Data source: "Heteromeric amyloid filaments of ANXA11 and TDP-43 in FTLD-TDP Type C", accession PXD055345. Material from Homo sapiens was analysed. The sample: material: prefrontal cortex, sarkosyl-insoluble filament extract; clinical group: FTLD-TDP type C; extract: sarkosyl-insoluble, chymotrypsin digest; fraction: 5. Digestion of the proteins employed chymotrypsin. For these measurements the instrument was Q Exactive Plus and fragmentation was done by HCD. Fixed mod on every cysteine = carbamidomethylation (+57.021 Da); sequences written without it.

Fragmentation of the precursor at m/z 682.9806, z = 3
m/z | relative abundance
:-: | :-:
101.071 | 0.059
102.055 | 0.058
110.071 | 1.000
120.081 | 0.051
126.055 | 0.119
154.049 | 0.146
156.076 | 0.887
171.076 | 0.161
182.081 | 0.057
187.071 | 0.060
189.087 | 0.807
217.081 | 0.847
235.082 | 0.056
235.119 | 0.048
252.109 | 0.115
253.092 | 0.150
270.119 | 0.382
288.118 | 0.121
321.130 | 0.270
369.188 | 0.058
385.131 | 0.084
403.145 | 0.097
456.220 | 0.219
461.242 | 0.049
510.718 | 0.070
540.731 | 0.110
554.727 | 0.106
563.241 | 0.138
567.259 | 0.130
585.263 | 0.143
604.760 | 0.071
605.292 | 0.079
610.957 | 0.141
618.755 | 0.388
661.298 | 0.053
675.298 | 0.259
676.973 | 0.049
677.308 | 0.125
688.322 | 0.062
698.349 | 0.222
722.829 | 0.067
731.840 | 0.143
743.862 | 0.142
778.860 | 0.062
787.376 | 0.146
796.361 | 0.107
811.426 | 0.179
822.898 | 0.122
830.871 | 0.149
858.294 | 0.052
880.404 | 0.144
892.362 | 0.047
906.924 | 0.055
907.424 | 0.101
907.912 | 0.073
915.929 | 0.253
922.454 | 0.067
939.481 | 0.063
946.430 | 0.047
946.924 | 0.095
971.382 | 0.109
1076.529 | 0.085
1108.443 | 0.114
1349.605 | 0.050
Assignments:
y1: 156.076
y2: 270.119
y3: 369.188
y4: 456.220
y5: 585.263
y6: 698.349
y7: 811.426
y8: 939.481
y12^2: 743.862
y13^2: 787.376
y14^2: 822.898
y15^2: 880.404
y16^2: 915.929
y16^3: 610.957
b2: 217.081
b3: 288.118
b4: 403.145
b8: 858.294
b9: 971.382
b10: 1108.443
b10^2: 554.727
b11^2: 618.755
b12^2: 675.298
b13^2: 731.840
b14^2: 796.361
b17^2: 946.430
y2-18: 252.109
y2-17: 253.092
y8-17: 922.454
y8-18^2: 461.242
y13-17^2: 778.860
y16-18^2: 906.924
y16-17^2: 907.424
b4-18: 385.131
b13-18^2: 722.829
b15-18^2: 830.871
a2: 189.087
prec-18^3: 676.973
prec-17^3: 677.308
internal AD: 187.071
immonium Q: 101.071
immonium E: 102.055
immonium H: 110.071
b17^2 isotope: 946.924
Peptide matches:
1) SEADASHCIHQILESVNH [very high]
Chemical formula: C84H131N27O31S
Calculated mass: 2045.9225 Da
Intensity explained: 82%
Bonds covered: 15 of 17
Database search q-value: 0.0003
Organism: Homo sapiens